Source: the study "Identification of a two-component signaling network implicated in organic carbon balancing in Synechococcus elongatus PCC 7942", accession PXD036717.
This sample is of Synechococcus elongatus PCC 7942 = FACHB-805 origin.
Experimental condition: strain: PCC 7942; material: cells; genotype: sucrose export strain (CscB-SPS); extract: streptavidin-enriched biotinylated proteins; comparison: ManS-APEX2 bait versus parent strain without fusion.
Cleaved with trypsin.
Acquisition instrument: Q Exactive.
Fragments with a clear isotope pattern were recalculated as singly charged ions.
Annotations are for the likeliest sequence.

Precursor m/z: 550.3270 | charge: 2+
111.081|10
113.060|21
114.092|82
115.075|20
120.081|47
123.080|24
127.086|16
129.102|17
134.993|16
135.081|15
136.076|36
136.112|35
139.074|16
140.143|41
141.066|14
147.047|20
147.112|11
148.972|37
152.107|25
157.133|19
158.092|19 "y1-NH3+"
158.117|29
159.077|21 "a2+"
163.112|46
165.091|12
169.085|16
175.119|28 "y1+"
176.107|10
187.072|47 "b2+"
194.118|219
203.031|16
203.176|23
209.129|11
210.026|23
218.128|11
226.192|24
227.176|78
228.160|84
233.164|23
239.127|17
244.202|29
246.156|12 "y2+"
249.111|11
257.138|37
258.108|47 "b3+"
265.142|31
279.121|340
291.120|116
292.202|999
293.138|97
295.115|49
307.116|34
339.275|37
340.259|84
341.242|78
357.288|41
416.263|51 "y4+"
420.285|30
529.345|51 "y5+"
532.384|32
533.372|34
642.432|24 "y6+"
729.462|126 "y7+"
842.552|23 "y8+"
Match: ADALSLIGIAR
Certainty: 90%
Not ruled out: none found
Modifications: none | Formula: C48H86N14O15 | Error: -0.2 ppm | Matched intensity: 12% | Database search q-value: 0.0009 | Measured neutral mass: 1098.639 Da | Order not shown by the fragments: A1-D2, G8-I9